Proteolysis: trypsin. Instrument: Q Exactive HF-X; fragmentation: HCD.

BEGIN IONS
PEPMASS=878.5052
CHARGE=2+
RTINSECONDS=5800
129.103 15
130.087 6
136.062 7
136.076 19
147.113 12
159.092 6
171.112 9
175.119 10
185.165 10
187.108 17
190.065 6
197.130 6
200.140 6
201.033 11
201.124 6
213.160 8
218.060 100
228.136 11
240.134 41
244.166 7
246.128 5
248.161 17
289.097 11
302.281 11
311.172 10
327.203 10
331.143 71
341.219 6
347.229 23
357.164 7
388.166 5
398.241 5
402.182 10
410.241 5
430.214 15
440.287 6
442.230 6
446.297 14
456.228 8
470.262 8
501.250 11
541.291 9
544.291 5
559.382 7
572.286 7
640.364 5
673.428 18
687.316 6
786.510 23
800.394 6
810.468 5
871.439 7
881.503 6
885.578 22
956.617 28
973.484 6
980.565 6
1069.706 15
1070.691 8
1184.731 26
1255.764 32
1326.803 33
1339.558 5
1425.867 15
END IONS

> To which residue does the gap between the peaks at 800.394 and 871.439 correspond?
The gap comes to 71.045. The residue that fits is alanine (A), residue mass 71.037.

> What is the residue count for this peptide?
Residue count: 17.

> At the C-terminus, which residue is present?
K (lysine).

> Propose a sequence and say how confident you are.
GC(cam)IVAADLAVLNLVVTK
Match confidence: 0.99

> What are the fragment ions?
129.10 y(1)-H2O, 130.09 y(1)-NH3, 147.11 y(1), 171.11 VA internal, 185.17 IV-CO internal, 190.07 a(2), 200.14 LN-CO internal, 201.12 VT internal, 213.16 IV internal, 218.06 b(2), 228.14 LN internal, 248.16 y(2), 327.20 VLN internal, 331.14 b(3), 341.22 LNL internal, 347.23 y(3), 398.24 AVLN internal, 430.21 b(4), 440.29 VLNL internal, 446.30 y(4), 501.25 b(5), 544.29 a(6), 559.38 y(5), 572.29 b(6), 673.43 y(6), 687.32 b(7), 786.51 y(7), 800.39 b(8), 871.44 b(9), 885.58 y(8), 956.62 y(9), 1069.71 y(10), 1184.73 y(11), 1255.76 y(12), 1326.80 y(13), 1425.87 y(14)

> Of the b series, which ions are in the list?
b2, b3, b4, b5, b6, b7, b8 and b9.

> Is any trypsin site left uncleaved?
No.